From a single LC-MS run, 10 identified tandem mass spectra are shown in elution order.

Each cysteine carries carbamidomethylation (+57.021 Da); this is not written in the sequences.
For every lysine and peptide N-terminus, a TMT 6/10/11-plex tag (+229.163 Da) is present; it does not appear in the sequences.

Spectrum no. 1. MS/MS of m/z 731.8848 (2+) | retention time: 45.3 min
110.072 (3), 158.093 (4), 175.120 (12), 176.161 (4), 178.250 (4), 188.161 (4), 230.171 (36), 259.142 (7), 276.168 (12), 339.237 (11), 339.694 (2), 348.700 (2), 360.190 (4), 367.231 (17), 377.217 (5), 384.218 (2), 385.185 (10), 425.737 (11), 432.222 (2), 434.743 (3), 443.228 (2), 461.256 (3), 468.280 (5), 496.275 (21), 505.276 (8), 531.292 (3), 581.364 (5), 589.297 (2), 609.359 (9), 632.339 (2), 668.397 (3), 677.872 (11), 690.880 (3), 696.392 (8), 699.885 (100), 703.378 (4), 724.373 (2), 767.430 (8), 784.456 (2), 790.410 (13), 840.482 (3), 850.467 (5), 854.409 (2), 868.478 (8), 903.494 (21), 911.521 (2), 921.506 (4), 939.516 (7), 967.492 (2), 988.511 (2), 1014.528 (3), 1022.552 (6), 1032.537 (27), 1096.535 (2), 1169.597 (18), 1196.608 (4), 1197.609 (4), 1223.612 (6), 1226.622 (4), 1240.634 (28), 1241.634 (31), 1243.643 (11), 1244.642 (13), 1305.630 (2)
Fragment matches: y1 = 175.120, y2 = 276.168, y3 = 377.217, y8 = 854.409, y9 = 967.492, y10 = 1096.535, b1 = 367.231, b2 = 496.275, b3 = 609.359, b4 = 696.392, b5 = 767.430, b5^2 = 384.218, b6 = 868.478, b6^2 = 434.743, b7 = 939.516, y1-17 = 158.093, y2-17 = 259.142, y3-17 = 360.190, y5-64 = 531.292, y6-64 = 632.339, y7-64 = 703.378, y8-64 = 790.410, y9-64 = 903.494, y10-64 = 1032.537, b6-18 = 850.467, b6-18^2 = 425.737, b7-18 = 921.506, b7-18^2 = 461.256, b8-64 = 1022.552, b9-18 = 1169.597, a1 = 339.237, a2 = 468.280, a3 = 581.364, a4 = 668.397, a6 = 840.482, a7 = 911.521, p-64^2 = 699.885, imm. H = 110.072, intact tag = 230.171
What it could be:
1. HEISATAM[+15.9949]TTR - confident
Theoretical neutral mass: 1461.7449 Da
Protein's organism: Desulfitobacterium hafniense

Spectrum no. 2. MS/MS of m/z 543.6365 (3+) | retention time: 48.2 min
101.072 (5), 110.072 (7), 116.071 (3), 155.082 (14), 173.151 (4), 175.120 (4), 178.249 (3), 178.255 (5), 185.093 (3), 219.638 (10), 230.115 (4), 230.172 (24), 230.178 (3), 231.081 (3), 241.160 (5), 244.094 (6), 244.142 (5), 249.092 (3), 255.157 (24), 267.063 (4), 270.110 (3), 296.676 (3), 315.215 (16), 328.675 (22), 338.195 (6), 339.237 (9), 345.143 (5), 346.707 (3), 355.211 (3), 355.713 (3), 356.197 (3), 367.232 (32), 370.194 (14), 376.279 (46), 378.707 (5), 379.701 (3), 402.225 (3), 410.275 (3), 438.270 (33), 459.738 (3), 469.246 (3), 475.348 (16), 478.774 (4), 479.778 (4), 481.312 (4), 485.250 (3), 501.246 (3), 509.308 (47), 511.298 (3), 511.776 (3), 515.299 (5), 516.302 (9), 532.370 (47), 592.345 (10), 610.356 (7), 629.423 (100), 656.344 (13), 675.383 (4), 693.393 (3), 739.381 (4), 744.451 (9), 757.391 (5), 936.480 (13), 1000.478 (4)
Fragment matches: y1 = 376.279, y2 = 475.348, y3 = 532.370, y4 = 629.423, y4^2 = 315.215, y5 = 744.451, b1 = 367.232, b2 = 438.270, b2^2 = 219.638, b3 = 509.308, b3^2 = 255.157, b4 = 656.344, b4^2 = 328.675, b5 = 757.391, b7 = 1000.478, y7-17^2 = 478.774, b4-64 = 592.345, b5-64 = 693.393, b5-18 = 739.381, b5-18^2 = 370.194, b7-64 = 936.480, a1 = 339.237, a2 = 410.275, a3 = 481.312, internal-PG = 155.082, internal-TQ = 230.115, internal-M[+15.9949]T-18 = 231.081, internal-QD = 244.094, internal-M[+15.9949]T = 249.092, internal-DPG = 270.110, internal-TQD = 345.143, imm. Q = 101.072, imm. H = 110.072, intact tag = 230.172
What it could be:
1. HAAM[+15.9949]TQDPGVK - confident
Theoretical neutral mass: 1627.8758 Da
Protein's organism: Desulfitobacterium hafniense

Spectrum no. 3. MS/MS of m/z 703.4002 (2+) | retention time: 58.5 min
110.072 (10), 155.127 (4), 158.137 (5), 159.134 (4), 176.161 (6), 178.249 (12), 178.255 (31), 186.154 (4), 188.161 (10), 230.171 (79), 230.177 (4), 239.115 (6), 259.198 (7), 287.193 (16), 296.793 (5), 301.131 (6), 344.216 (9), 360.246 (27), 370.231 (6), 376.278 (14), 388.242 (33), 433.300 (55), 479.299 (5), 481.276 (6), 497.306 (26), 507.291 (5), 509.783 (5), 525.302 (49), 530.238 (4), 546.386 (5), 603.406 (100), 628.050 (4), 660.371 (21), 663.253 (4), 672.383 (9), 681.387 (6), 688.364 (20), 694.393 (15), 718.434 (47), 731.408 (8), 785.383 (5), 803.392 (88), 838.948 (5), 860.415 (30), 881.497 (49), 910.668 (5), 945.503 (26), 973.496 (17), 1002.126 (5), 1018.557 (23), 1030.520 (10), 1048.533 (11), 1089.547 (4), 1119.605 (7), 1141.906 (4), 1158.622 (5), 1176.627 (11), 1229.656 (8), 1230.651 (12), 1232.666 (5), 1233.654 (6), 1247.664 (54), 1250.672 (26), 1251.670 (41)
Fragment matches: y1 = 376.278, y2 = 433.300, y3 = 546.386, y4 = 603.406, y5 = 718.434, y6 = 881.497, y7 = 1018.557, y7^2 = 509.783, y8 = 1119.605, b1 = 287.193, b2 = 388.242, b3 = 525.302, b4 = 688.364, b5 = 803.392, b6 = 860.415, b7 = 973.496, b8 = 1030.520, b2-18 = 370.231, b3-18 = 507.291, b5-18 = 785.383, a1 = 259.198, a2 = 360.246, a3 = 497.306, a4 = 660.371, a7 = 945.503, p-18^2 = 694.393, internal-TH = 239.115, internal-HY = 301.131, imm. H = 110.072, intact tag = 230.171
What it could be:
1. GTHYDGIGK - confident
Theoretical neutral mass: 1404.7767 Da
Protein's organism: Desulfitobacterium hafniense

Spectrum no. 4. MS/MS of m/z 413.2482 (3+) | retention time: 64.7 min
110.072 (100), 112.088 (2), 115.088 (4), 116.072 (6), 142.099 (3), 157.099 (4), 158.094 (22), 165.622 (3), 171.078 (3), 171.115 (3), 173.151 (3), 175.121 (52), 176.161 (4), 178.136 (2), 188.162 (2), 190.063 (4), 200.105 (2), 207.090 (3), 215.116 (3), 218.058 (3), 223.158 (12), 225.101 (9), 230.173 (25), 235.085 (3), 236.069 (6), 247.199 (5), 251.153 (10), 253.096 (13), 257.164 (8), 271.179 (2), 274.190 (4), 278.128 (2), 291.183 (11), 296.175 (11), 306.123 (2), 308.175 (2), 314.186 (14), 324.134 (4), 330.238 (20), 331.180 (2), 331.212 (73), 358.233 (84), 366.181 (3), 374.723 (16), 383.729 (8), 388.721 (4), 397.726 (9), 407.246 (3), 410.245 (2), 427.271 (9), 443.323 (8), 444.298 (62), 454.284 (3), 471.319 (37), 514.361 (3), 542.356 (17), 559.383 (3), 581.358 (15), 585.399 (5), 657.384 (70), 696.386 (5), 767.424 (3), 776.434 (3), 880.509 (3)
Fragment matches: y1 = 175.121, y2 = 274.190, y3 = 331.212, y4 = 444.298, y5 = 581.358, y5^2 = 291.183, y6 = 696.386, y7 = 767.424, y8 = 880.509, b1 = 358.233, b2 = 471.319, b3 = 542.356, b4 = 657.384, b5^2 = 397.726, y1-17 = 158.094, y2-17 = 257.164, y3-17 = 314.186, y4-17 = 427.271, b5-18 = 776.434, b5-18^2 = 388.721, a1 = 330.238, a2 = 443.323, a3 = 514.361, p-18^3 = 407.246, internal-GV = 157.099, internal-LG = 171.115, internal-HL-28 = 223.158, internal-DH-28 = 225.101, internal-HL = 251.153, internal-DH = 253.096, internal-HLG = 308.175, internal-ADH = 324.134, internal-DHL = 366.181, imm. H = 110.072, imm. R-17 = 112.088, intact tag = 230.173
What it could be:
1. QLADHLGVR - confident
Theoretical neutral mass: 1236.7142 Da
Protein's organism: Desulfitobacterium hafniense

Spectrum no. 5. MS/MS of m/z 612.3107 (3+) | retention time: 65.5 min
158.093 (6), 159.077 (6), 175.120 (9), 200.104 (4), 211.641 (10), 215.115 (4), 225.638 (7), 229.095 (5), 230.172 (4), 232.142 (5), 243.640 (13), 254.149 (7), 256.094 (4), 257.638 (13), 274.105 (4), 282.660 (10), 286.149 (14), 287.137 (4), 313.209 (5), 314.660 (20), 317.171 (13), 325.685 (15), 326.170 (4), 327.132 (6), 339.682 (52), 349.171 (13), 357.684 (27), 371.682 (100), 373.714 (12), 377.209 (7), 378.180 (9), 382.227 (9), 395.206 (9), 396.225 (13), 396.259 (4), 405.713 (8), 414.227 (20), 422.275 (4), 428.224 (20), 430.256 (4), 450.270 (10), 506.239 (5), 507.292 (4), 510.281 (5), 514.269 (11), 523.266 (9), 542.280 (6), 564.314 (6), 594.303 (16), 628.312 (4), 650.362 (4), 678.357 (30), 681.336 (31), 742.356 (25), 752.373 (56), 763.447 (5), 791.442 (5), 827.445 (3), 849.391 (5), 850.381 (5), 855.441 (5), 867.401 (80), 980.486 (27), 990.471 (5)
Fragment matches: y1 = 175.120, y2 = 232.142, y3 = 395.206, y4 = 523.266, y5 = 594.303, y6 = 681.336, y7 = 752.373, y8 = 867.401, y9 = 980.486, b1 = 377.209, b2 = 514.269, b2^2 = 257.638, b3^2 = 286.149, b4 = 628.312, b4^2 = 314.660, b5 = 742.356, b5^2 = 371.682, b6 = 855.441, b6^2 = 428.224, b8^2 = 542.280, y1-17 = 158.093, y2-17 = 215.115, y3-17 = 378.180, y4-17 = 506.239, y8-18 = 849.391, y8-17 = 850.381, b2-64 = 450.270, b3-64 = 507.292, b4-64 = 564.314, b5-64 = 678.357, b6-64 = 791.442, a6 = 827.445, internal-AS = 159.077, internal-AQ = 200.104, internal-GGN = 229.095, internal-DAS-18 = 256.094, internal-DAS = 274.105, internal-SAQ = 287.137, intact tag = 230.172
What it could be:
1. M[+15.9949]HGGNLLDASAQYGR - confident
Theoretical neutral mass: 1833.8995 Da
Protein's organism: Desulfitobacterium hafniense

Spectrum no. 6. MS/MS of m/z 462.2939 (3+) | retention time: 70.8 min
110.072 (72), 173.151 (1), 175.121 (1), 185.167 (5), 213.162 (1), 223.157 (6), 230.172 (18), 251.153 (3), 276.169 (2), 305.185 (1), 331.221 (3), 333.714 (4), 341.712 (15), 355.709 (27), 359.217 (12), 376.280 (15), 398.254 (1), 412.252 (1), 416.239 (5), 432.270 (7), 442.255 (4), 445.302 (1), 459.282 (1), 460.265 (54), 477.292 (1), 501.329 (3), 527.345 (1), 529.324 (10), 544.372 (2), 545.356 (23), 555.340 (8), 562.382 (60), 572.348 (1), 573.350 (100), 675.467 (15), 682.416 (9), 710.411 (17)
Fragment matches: y1 = 376.280, y3 = 562.382, y4 = 675.467, b1 = 359.217, b2 = 460.265, b3 = 573.350, b4 = 710.411, b4^2 = 355.709, b5^2 = 412.252, y2-18 = 445.302, y2-18^2 = 223.157, y3-18 = 544.372, y5-17^2 = 398.254, b2-18 = 442.255, b3-18 = 555.340, a1 = 331.221, a2 = 432.270, a3 = 545.356, a4 = 682.416, internal-IV-28 = 185.167, internal-IV = 213.162, internal-LH = 251.153, imm. H = 110.072, intact tag = 230.172
What it could be:
1. ETLHIVSK - confident
Theoretical neutral mass: 1383.8491 Da
Protein's organism: Desulfitobacterium hafniense

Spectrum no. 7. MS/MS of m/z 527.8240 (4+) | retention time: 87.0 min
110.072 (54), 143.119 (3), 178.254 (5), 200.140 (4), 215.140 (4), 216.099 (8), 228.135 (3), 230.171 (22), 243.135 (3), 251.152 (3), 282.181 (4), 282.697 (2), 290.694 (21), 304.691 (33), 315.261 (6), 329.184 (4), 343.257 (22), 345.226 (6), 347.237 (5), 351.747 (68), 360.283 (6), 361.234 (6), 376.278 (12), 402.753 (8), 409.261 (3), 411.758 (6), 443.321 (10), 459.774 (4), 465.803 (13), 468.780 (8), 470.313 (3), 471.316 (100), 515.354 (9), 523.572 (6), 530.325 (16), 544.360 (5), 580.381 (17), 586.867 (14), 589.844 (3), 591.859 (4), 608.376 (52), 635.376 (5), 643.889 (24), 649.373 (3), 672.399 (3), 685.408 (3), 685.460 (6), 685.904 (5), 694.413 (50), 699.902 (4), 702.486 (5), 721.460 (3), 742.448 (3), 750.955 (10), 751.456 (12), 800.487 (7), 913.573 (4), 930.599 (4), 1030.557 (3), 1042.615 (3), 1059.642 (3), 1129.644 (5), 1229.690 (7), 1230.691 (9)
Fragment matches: y1 = 376.278, y4 = 702.486, y4^2 = 351.747, y5^2 = 409.261, y6 = 930.599, y6^2 = 465.803, y7 = 1059.642, y7^2 = 530.325, y8^2 = 586.867, y9^2 = 643.889, y10^2 = 694.413, y11^2 = 750.955, b1 = 343.257, b2 = 471.316, b3 = 608.376, b3^2 = 304.691, b4 = 721.460, b4^2 = 361.234, b5^2 = 411.758, b6^2 = 468.780, b8^2 = 589.844, y2-17 = 515.354, y4-17 = 685.460, y5-17 = 800.487, y6-17 = 913.573, y7-17 = 1042.615, y9-17^2 = 635.376, y10-18^2 = 685.408, y10-17^2 = 685.904, y11-17^2 = 742.448, b5-18^2 = 402.753, b6-18^2 = 459.774, a1 = 315.261, a2 = 443.321, a3 = 580.381, p-17^4 = 523.572, internal-NL-28 = 200.140, internal-LT = 215.140, internal-TN = 216.099, internal-NL = 228.135, internal-LE = 243.135, internal-HL = 251.152, internal-LTN = 329.184, imm. H = 110.072, intact tag = 230.171, y11^2 M+1 = 751.456
What it could be:
1. LQHLTNLELDGIRK - confident
Theoretical neutral mass: 2107.2519 Da
Protein's organism: Desulfitobacterium hafniense

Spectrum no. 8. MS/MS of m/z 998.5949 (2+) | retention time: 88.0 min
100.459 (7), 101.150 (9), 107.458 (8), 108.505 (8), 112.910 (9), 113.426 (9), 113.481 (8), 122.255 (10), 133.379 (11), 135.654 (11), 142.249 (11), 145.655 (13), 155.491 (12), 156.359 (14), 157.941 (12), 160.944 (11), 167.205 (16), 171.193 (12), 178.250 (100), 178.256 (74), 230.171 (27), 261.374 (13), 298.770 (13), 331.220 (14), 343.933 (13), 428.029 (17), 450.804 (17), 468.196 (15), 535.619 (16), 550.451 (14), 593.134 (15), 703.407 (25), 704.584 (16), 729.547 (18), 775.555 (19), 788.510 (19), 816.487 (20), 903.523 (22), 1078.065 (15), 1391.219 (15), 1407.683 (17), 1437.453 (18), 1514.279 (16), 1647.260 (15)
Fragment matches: y5 = 788.510, b1 = 331.220, b4 = 703.407, b5 = 816.487, b6 = 903.523, intact tag = 230.171
What it could be:
1. TIVCLSPHAAEVIK - fairly confident
Theoretical neutral mass: 1995.1593 Da
Protein's organism: Desulfitobacterium hafniense

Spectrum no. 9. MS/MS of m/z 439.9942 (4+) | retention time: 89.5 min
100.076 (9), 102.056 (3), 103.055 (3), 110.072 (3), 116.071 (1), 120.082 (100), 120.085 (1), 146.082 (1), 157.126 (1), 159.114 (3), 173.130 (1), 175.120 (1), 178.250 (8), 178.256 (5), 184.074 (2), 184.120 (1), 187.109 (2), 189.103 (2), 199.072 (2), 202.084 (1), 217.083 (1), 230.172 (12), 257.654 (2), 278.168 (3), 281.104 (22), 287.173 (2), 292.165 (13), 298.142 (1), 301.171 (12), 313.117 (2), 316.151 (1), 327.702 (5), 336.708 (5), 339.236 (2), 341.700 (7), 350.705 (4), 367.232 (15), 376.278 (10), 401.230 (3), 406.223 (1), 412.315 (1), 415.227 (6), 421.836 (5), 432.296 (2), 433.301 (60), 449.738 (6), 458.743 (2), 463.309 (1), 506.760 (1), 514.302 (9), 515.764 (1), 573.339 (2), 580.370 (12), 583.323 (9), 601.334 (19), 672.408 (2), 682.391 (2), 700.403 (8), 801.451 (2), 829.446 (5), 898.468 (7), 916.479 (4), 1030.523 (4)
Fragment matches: y1 = 376.278, y2 = 433.301, y3 = 580.370, b1 = 367.232, b1^2 = 184.120, b2 = 514.302, b2^2 = 257.654, b3 = 601.334, b3^2 = 301.171, b4 = 700.403, b4^2 = 350.705, b5 = 829.446, b5^2 = 415.227, b6 = 916.479, b6^2 = 458.743, b7 = 1030.523, b7^2 = 515.764, b3-18 = 583.323, b3-18^2 = 292.165, b4-18 = 682.391, b4-18^2 = 341.700, b5-18^2 = 406.223, b6-18 = 898.468, b6-18^2 = 449.738, b7-18^2 = 506.760, a1 = 339.236, a3 = 573.339, a4 = 672.408, a5 = 801.451, internal-SV-28 = 159.114, internal-SN-18 = 184.074, internal-SV = 187.109, internal-ES-18 = 199.072, internal-SN = 202.084, internal-ES = 217.083, internal-SVE-18 = 298.142, internal-SVE = 316.151, imm. E = 102.056, imm. H = 110.072, imm. F = 120.082, intact tag = 230.172
What it could be:
1. HFSVESNFFGK - confident
Theoretical neutral mass: 1755.9350 Da
Protein's organism: Desulfitobacterium hafniense

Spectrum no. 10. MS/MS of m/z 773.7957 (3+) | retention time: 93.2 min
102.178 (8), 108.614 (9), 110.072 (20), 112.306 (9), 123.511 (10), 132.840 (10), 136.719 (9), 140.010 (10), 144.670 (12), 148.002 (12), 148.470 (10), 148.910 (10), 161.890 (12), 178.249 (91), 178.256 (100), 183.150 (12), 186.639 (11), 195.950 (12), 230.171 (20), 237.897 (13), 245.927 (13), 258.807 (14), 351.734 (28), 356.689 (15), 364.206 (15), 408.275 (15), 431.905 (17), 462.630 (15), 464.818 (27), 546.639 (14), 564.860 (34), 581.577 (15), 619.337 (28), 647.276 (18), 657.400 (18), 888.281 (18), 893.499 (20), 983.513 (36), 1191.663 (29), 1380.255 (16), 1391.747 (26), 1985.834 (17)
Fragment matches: y8 = 893.499, y11 = 1191.663, y13 = 1391.747, b2^2 = 351.734, b3^2 = 408.275, b4^2 = 464.818, b6^2 = 564.860, b8^2 = 657.400, imm. H = 110.072, intact tag = 230.171
What it could be:
1. KDLLAEANLGNHLLSPR - fairly confident
Theoretical neutral mass: 2318.3476 Da
Protein's organism: Desulfitobacterium hafniense

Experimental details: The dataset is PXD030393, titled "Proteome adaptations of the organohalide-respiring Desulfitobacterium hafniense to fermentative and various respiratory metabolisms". Taxonomy: Desulfitobacterium hafniense DCB-2. Sample conditions: strain: DCB-2; material: cells; extract: OFF-Gel peptide fraction; fraction: 09. Protein cleavage by trypsin. Spectra from Orbitrap Fusion Lumos, fragmentation method HCD.